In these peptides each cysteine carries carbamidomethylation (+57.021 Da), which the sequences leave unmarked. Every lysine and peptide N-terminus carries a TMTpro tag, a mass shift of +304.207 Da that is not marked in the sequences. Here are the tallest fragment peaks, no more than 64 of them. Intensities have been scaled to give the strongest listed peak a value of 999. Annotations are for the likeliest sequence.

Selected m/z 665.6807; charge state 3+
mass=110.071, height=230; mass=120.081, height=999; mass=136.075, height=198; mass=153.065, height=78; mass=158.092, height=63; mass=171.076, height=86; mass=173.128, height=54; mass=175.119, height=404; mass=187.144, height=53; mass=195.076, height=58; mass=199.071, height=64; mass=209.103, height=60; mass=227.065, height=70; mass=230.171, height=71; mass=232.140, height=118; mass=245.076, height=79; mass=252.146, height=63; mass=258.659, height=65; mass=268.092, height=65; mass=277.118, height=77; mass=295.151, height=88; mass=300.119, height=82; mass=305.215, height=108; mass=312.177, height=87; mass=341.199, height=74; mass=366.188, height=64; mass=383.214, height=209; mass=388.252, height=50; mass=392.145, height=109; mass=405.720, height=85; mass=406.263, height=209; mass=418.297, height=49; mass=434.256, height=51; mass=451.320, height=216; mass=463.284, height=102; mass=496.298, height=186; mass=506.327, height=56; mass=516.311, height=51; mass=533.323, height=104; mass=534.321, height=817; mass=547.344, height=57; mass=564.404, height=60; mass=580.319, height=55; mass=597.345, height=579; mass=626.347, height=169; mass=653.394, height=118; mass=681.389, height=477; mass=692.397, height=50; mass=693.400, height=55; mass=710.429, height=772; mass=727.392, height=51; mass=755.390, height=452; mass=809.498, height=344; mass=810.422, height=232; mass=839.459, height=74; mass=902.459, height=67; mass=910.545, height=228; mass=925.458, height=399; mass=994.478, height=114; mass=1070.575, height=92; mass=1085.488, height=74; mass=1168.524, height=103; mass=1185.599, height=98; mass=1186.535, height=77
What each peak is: y1 = 175.119, y2 = 312.177, y3 = 383.214, y4 = 496.298, y5 = 597.345, y6 = 710.429, y7 = 809.498, y8 = 910.545, y9 = 1070.575, y10 = 1185.599, b1 = 406.263, b2 = 534.321, b3 = 681.389, b4 = 810.422, b5 = 925.458, b6 = 1085.488, b7 = 1186.535, y1-17 = 158.092, y2-17 = 295.151, y3-17 = 366.188, y5-17 = 580.319, y6-17 = 693.400, b2-18 = 516.311, b7-18 = 1168.524, a2 = 506.327, a3 = 653.394, internal AH = 209.103, internal ED-18 = 227.065, internal ED = 245.076, internal FE = 277.118, internal FED = 392.145, immonium H = 110.071, immonium F = 120.081, tag ion = 305.215
Ranked matches: {"TQFEDCTVLTIAHR": "almost certain"}
Modified residues: only the fixed ones; Error: -0.7 ppm; Matched intensity: 73%; Backbone bonds with an ion: 13 of 13; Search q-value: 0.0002; Protein: Multidrug resistance-associated protein 1 (ABCC1, P33527); Precursor neutral mass: 1994.020 Da

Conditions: The sample derives from Homo sapiens. Conditions of this sample: material: cells. Digested with trypsin. The spectra were recorded with HCD fragmentation.